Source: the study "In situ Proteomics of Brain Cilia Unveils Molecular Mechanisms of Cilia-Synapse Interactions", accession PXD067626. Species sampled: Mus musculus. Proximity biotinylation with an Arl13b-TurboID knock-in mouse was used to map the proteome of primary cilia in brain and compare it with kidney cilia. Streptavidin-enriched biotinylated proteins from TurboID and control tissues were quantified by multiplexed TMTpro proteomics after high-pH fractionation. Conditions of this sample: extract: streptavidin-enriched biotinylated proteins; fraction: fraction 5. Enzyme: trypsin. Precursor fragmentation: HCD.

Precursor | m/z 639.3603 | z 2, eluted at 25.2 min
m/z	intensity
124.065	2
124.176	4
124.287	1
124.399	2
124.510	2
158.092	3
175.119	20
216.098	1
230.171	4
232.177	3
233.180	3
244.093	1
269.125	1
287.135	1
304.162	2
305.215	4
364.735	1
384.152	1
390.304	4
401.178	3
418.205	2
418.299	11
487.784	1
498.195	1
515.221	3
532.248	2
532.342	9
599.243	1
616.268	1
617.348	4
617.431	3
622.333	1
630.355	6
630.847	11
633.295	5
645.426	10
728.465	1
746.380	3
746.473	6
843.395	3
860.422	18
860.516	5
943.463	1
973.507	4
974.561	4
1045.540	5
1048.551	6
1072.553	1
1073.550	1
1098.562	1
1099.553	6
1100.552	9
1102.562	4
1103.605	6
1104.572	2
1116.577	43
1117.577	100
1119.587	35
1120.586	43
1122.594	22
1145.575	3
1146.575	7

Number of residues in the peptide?
8 residues long.

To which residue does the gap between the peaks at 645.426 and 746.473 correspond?
A gap of 101.047 fits threonine (T), residue mass 101.048.

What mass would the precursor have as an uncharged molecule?
1276.706 Da, from (m/z − 1.00728) × 2.

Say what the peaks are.
175.119  y(1)
304.162  y(2)
418.205  y(3)
532.248  y(4)
633.295  y(5)
746.380  y(6)
860.422  y(7)
418.299  b(1)
532.342  b(2)
645.426  b(3)
746.473  b(4)
860.516  b(5)
974.561  b(6)
1103.605  b(7)
158.092  y(1)-17
287.135  y(2)-17
401.178  y(3)-17
515.221  y(4)-17
616.268  y(5)-17
843.395  y(7)-17
728.465  b(4)-18
390.304  a(1)
617.431  a(3)
630.355  prec-18^2
630.847  prec-17^2
305.215  tag ion

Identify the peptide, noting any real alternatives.
[TMTpro]-INITNNER (prob. 0.99)

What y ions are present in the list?
y1, y2, y3, y4, y5, y6 and y7.

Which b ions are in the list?
b1, b2, b3, b4, b5, b6 and b7.

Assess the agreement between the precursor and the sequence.
Theoretical m/z 639.3603; mass error 0.0 ppm.

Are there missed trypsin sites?
The peptide contains none.